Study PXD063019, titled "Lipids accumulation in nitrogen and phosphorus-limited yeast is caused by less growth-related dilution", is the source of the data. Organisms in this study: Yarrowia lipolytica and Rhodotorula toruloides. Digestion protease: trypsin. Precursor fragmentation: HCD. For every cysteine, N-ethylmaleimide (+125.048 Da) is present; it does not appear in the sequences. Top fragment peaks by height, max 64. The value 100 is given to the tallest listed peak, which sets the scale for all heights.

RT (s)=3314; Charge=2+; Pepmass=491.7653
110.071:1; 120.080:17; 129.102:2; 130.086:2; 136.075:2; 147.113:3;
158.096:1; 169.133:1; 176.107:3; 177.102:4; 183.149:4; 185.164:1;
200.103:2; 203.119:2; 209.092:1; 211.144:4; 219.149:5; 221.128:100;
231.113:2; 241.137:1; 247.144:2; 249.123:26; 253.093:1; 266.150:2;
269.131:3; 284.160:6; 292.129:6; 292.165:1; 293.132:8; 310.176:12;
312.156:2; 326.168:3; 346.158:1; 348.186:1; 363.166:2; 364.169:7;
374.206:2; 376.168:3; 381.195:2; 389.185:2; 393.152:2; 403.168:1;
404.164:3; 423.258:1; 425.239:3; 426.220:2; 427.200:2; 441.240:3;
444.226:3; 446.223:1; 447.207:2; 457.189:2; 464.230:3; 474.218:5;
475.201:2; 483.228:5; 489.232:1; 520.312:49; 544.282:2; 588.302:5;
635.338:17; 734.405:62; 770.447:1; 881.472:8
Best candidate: TFVDPLYK
ID confidence: firm, 99%
PTMs: none; Formula: C48H71N9O13; Calculated monoisotopic mass: 981.5171 Da; Mass error: -1.1 ppm; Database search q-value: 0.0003; Organism: Rhodotorula toruloides; Precursor neutral mass: 981.516 Da
Assigned peaks:
ion	m/z
Imm-F	120.080
y1-H2O	129.102
y1-NH3	130.086
Imm-Y	136.075
y1	147.113
int. PL-CO	183.149
int. PL	211.144
int. FV-CO	219.149
a2	221.128
b2-H2O	231.113
int. FV	247.144
b2	249.123
y2-H2O	292.165
y2	310.176
int. VDP	312.156
int. DPL	326.168
int. PLY	374.206
y3	423.258
int. VDPL	425.239
y7²⁺	441.240
int. DPLY	489.232
y4	520.312
y5	635.338
y6	734.405
y7	881.472